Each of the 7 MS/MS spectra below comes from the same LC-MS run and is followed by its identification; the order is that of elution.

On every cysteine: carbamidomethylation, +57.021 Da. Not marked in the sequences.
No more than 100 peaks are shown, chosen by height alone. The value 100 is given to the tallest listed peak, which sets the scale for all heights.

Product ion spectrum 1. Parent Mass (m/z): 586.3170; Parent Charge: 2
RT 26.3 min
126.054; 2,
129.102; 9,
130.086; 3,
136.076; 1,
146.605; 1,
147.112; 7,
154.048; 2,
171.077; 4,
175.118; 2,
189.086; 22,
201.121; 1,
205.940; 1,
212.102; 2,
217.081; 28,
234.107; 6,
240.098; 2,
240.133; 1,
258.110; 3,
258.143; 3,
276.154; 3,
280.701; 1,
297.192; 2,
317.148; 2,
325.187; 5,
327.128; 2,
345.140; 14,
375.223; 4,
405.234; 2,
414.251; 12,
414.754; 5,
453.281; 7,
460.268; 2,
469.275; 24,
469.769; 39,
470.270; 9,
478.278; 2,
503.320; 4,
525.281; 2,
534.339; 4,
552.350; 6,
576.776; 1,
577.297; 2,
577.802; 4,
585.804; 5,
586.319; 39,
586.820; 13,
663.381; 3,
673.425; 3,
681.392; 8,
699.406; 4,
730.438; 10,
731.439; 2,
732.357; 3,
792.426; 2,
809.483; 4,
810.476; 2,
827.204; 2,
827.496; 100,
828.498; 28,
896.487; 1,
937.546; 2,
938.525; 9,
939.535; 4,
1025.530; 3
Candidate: SEQPGGLKVEK - 99%
Modifications: none | Elemental formula: C50H86N14O18 | Cleavages seen: 8 of 10
Interpreted peaks: 129.102 -> y1-18, 130.086 -> y1-17, 147.112 -> y1, 189.086 -> a2, 212.102 -> int(PGG), 217.081 -> b2, 240.098 -> int(EQ-18), 258.110 -> int(EQ), 258.143 -> y2-18, 276.154 -> y2, 317.148 -> a3, 325.187 -> int(PGGL), 327.128 -> b3-18, 345.140 -> b3, 375.223 -> y3, 414.251 -> y8^2, 414.754 -> y8^2 13C, 453.281 -> int(PGGLK), 469.275 -> y9-18^2, 469.769 -> y9-17^2, 470.270 -> y9-17^2 13C, 478.278 -> y9^2, 503.320 -> y4, 552.350 -> int(PGGLKV), 577.802 -> parent-17^2, 586.319 -> parent^2, 586.820 -> parent^2 13C, 673.425 -> y6, 730.438 -> y7, 731.439 -> y7 13C, 809.483 -> y8-18, 810.476 -> y8-17, 827.496 -> y8, 828.498 -> y8 13C, 896.487 -> b9, 937.546 -> y9-18, 938.525 -> y9-17, 939.535 -> y9-17 13C, 1025.530 -> b10

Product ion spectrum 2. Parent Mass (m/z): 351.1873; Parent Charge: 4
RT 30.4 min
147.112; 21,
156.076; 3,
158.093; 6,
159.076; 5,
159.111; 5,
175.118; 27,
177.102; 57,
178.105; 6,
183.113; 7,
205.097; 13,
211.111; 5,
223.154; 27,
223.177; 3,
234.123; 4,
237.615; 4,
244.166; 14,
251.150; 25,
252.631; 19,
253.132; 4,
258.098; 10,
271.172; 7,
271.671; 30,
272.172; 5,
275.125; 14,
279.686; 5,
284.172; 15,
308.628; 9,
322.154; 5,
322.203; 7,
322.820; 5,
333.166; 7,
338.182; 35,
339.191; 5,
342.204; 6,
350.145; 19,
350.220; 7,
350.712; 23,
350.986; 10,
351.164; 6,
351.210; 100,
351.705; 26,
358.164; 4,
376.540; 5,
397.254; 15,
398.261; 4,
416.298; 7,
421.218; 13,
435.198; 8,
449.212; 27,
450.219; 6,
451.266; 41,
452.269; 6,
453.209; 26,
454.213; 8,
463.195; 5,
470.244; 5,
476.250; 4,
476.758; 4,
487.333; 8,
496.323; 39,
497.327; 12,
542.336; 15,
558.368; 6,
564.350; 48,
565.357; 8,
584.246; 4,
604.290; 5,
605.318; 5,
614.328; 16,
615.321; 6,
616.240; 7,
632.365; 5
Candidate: HHPEDVEAALRK - 90%
Modifications: none | Elemental formula: C60H96N20O19 | Cleavages seen: 8 of 11
Interpreted peaks: 147.112 -> y1, 244.166 -> y4^2, 271.172 -> y5-17^2, 275.125 -> b2, 279.686 -> y5^2, 308.628 -> b5^2, 358.164 -> b6^2, 376.540 -> y10^3, 416.298 -> y3, 451.266 -> y8^2, 487.333 -> y4, 558.368 -> y5, 616.240 -> b5

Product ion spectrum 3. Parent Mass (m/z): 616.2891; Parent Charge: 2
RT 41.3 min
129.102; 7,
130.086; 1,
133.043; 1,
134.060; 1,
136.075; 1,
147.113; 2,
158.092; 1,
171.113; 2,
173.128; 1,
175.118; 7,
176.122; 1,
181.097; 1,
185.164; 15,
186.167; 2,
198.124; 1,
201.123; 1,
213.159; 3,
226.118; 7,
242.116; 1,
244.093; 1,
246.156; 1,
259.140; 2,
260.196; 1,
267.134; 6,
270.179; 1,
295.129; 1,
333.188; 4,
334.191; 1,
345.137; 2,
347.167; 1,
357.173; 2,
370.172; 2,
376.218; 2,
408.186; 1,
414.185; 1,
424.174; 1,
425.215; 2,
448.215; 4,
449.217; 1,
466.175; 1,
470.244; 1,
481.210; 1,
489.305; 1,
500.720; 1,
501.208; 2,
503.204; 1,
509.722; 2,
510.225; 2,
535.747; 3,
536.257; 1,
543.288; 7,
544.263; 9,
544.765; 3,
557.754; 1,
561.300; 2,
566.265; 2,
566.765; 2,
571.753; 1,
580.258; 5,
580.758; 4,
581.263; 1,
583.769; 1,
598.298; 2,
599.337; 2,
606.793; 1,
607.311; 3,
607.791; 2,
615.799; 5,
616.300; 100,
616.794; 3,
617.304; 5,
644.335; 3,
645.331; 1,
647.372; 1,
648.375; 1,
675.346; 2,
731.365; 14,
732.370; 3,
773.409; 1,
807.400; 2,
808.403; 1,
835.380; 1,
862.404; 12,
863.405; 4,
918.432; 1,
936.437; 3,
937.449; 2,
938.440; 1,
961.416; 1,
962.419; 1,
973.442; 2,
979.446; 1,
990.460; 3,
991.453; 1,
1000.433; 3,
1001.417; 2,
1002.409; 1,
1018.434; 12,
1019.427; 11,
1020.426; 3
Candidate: SGPQMSTPVGDR - 99%
Modifications: none | Elemental formula: C49H82N16O19S | Cleavages seen: 8 of 11
Interpreted peaks: 158.092 -> y1-17, 175.118 -> y1, 176.122 -> y1 13C, 242.116 -> b3, 347.167 -> y3, 370.172 -> b4, 501.208 -> b5, 535.747 -> y10-17^2, 543.288 -> y5, 544.263 -> y10^2, 544.765 -> y10^2 13C, 644.335 -> y6, 731.365 -> y7, 732.370 -> y7 13C, 862.404 -> y8, 863.405 -> y8 13C, 973.442 -> y9-17, 990.460 -> y9

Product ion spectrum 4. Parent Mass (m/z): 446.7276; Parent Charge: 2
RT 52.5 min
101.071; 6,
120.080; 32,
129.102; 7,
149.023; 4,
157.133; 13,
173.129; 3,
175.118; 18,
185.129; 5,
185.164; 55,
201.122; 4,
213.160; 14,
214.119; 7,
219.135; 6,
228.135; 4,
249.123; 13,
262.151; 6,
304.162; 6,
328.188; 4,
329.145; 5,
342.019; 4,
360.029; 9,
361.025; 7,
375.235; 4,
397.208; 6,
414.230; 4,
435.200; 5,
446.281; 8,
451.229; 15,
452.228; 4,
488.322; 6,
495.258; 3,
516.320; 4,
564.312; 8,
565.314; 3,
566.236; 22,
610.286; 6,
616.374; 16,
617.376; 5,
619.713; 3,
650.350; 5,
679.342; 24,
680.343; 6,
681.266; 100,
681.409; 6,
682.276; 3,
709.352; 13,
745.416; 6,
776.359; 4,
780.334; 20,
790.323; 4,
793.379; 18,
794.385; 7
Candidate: VNDSKSSR - 99%
Modifications: none | Elemental formula: C34H61N13O15 | Cleavages seen: 5 of 7
Interpreted peaks: 175.118 -> y1, 214.119 -> b2, 262.151 -> y2, 329.145 -> b3, 564.312 -> y5, 565.314 -> y5 13C, 679.342 -> y6, 680.343 -> y6 13C, 776.359 -> y7-17, 793.379 -> y7, 794.385 -> y7 13C
Apparently also in the isolation window: LVDMMER [z=2] - 213.160 -> b2, 304.162 -> y2, 328.188 -> b3, 435.200 -> y3, 681.266 -> y5, 780.334 -> y6

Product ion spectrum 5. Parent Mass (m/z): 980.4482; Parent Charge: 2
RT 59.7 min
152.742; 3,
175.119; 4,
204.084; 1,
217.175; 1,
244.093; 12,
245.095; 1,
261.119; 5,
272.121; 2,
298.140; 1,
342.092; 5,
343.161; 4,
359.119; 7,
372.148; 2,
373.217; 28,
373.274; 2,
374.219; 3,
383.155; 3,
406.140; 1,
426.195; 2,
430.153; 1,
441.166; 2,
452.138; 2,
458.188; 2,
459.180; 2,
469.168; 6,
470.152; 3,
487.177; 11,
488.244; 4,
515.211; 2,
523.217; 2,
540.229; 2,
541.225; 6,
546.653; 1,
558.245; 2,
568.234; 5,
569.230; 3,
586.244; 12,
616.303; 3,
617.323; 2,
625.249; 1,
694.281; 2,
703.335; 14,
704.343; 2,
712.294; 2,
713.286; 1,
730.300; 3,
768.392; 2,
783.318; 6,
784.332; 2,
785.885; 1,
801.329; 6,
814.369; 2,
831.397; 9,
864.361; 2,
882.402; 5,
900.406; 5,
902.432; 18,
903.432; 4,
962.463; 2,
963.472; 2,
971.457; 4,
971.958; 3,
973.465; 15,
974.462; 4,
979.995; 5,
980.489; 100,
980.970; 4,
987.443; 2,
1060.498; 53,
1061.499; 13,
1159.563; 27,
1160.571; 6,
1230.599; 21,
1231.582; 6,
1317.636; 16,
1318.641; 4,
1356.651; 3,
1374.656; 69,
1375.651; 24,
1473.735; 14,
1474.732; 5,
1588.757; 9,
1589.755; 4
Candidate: GADQDVGSAVSAAQSQDPTR - 99%
Modifications: none | Elemental formula: C77H126N26O34 | Cleavages seen: 16 of 19
Interpreted peaks: 175.119 -> y1, 244.093 -> b3, 245.095 -> b3 13C, 343.161 -> int(QDV), 359.119 -> int(DQD), 372.148 -> b4, 373.217 -> y3, 374.219 -> y3 13C, 430.153 -> int(ADQD), 458.188 -> int(DQDV), 459.180 -> a5, 469.168 -> b5-18, 470.152 -> b5-17, 487.177 -> b5, 488.244 -> y4, 568.234 -> b6-18, 586.244 -> b6, 616.303 -> y5, 625.249 -> b7-18, 703.335 -> y6, 704.343 -> y6 13C, 712.294 -> b8-18, 730.300 -> b8, 783.318 -> b9-18, 785.885 -> y16-18^2, 801.329 -> b9, 814.369 -> y7-17, 831.397 -> y7, 882.402 -> b10-18, 900.406 -> b10, 902.432 -> y8, 903.432 -> y8 13C, 971.457 -> parent-18^2, 971.958 -> parent-18^2 13C, 973.465 -> y9, 974.462 -> y9 13C, 987.443 -> b11, 1060.498 -> y10, 1061.499 -> y10 13C, 1159.563 -> y11, 1160.571 -> y11 13C, 1230.599 -> y12, 1317.636 -> y13, 1318.641 -> y13 13C, 1356.651 -> y14-18, 1374.656 -> y14, 1375.651 -> y14 13C, 1473.735 -> y15, 1474.732 -> y15 13C, 1588.757 -> y16, 1589.755 -> y16 13C

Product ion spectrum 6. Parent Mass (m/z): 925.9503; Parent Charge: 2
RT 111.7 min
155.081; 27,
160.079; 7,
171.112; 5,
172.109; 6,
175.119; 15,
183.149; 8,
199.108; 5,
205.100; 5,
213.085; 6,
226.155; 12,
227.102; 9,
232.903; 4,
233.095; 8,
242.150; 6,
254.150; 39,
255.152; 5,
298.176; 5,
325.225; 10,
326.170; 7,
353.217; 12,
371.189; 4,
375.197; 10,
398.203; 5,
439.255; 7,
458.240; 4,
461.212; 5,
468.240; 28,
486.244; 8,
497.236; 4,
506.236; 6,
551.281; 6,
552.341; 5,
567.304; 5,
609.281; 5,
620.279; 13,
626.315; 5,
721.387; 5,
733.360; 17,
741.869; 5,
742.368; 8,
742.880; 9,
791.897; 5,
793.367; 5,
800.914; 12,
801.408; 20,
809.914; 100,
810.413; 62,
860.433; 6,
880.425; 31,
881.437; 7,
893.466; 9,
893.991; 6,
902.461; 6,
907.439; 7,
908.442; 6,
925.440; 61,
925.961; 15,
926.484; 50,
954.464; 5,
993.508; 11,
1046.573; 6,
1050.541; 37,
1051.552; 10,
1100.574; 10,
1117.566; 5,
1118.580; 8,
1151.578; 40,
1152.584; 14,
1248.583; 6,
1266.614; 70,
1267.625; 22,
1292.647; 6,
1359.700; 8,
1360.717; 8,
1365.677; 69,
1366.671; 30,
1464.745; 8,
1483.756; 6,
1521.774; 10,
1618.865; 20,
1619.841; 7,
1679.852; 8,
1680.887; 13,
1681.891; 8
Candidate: MTPGVVDTGLFINMAER - 90%
Modifications: none | Elemental formula: C80H131N21O25S2 | Cleavages seen: 15 of 16
Interpreted peaks: 155.081 -> int(PG), 171.112 -> int(GL), 175.119 -> y1, 199.108 -> int(TP), 205.100 -> a2, 233.095 -> b2, 254.150 -> int(PGV), 255.152 -> int(PGV) 13C, 353.217 -> int(PGVV), 371.189 -> int(GVVD), 375.197 -> y3, 458.240 -> a5, 468.240 -> int(PGVVD), 486.244 -> b5, 506.236 -> y4, 567.304 -> b6-18, 620.279 -> y5, 733.360 -> y6, 800.914 -> y15-18^2, 801.408 -> y15-17^2, 809.914 -> y15^2, 810.413 -> y15^2 13C, 860.433 -> y16^2, 880.425 -> y7, 925.961 -> parent^2, 993.508 -> y8, 1050.541 -> y9, 1051.552 -> y9 13C, 1151.578 -> y10, 1152.584 -> y10 13C, 1248.583 -> y11-18, 1266.614 -> y11, 1267.625 -> y11 13C, 1365.677 -> y12, 1366.671 -> y12 13C, 1464.745 -> y13, 1521.774 -> y14

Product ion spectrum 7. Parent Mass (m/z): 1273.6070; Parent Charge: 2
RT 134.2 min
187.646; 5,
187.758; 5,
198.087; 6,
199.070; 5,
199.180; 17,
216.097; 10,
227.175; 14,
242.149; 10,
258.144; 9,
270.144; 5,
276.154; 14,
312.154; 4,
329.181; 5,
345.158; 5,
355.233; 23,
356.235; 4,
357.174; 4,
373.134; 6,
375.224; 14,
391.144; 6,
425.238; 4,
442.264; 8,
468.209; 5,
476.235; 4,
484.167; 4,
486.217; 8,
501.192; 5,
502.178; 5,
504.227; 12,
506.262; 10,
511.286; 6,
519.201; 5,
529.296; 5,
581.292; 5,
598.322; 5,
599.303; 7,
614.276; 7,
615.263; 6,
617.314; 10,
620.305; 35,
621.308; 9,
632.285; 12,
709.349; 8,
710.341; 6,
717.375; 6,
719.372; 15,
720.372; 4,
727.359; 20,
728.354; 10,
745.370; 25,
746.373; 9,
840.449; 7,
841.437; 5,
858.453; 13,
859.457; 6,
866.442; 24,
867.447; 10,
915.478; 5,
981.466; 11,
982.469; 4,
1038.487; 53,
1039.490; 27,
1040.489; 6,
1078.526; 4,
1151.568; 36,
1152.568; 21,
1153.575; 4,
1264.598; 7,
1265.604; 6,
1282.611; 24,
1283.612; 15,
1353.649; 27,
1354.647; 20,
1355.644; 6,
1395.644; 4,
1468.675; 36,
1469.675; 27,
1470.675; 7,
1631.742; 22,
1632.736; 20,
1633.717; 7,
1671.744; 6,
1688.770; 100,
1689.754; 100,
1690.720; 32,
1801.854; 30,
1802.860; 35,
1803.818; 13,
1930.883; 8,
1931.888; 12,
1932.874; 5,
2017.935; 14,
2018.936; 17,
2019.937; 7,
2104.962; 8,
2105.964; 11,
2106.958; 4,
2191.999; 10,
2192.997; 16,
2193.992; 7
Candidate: ILQSSSEIGYDAMLGDFVNMVEK - 99%
Modifications: none | Elemental formula: C111H176N26O38S2 | Cleavages seen: 20 of 22
Interpreted peaks: 198.087 -> int(QS-18), 199.180 -> a2, 216.097 -> int(QS), 227.175 -> b2, 242.149 -> int(LQ), 258.144 -> y2-18, 276.154 -> y2, 329.181 -> int(LQS), 345.158 -> int(VNM), 355.233 -> b3, 356.235 -> b3 13C, 375.224 -> y3, 391.144 -> int(SSSE), 425.238 -> b4-17, 442.264 -> b4, 506.262 -> y4, 511.286 -> b5-18, 529.296 -> b5, 598.322 -> b6-18, 599.303 -> b6-17, 620.305 -> y5, 621.308 -> y5 13C, 717.375 -> a7, 719.372 -> y6, 720.372 -> y6 13C, 727.359 -> b7-18, 745.370 -> b7, 746.373 -> b7 13C, 840.449 -> b8-18, 858.453 -> b8, 859.457 -> b8 13C, 866.442 -> y7, 867.447 -> y7 13C, 915.478 -> b9, 981.466 -> y8, 982.469 -> y8 13C, 1038.487 -> y9, 1039.490 -> y9 13C, 1040.489 -> y9 13C2, 1078.526 -> b10, 1151.568 -> y10, 1152.568 -> y10 13C, 1153.575 -> y10 13C2, 1264.598 -> b12, 1265.604 -> b12 13C, 1282.611 -> y11, 1283.612 -> y11 13C, 1353.649 -> y12, 1354.647 -> y12 13C, 1355.644 -> y12 13C2, 1395.644 -> b13, 1468.675 -> y13, 1469.675 -> y13 13C, 1470.675 -> y13 13C2, 1631.742 -> y14, 1632.736 -> y14 13C, 1671.744 -> y15-17, 1688.770 -> y15, 1801.854 -> y16, 1802.860 -> y16 13C, 1930.883 -> y17, 1931.888 -> y17 13C, 2017.935 -> y18, 2018.936 -> y18 13C, 2019.937 -> y18 13C2, 2104.962 -> y19, 2105.964 -> y19 13C, 2106.958 -> y19 13C2, 2191.999 -> y20, 2192.997 -> y20 13C, 2193.992 -> y20 13C2

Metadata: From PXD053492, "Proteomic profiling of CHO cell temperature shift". This sample is of Cricetulus griseus origin. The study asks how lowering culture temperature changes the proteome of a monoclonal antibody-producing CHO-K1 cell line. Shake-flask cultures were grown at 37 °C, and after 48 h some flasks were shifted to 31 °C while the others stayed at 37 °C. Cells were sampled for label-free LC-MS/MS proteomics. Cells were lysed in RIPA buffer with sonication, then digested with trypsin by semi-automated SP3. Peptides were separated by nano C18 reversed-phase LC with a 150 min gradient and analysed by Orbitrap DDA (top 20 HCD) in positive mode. Conditions of this sample: strain: CHO-K1 (monoclonal antibody producing); material: cells; medium: SFM-II; treatment: temperature shift to 31 °C. Enzyme used for proteolysis: trypsin. Acquisition: HCD on Orbitrap Eclipse.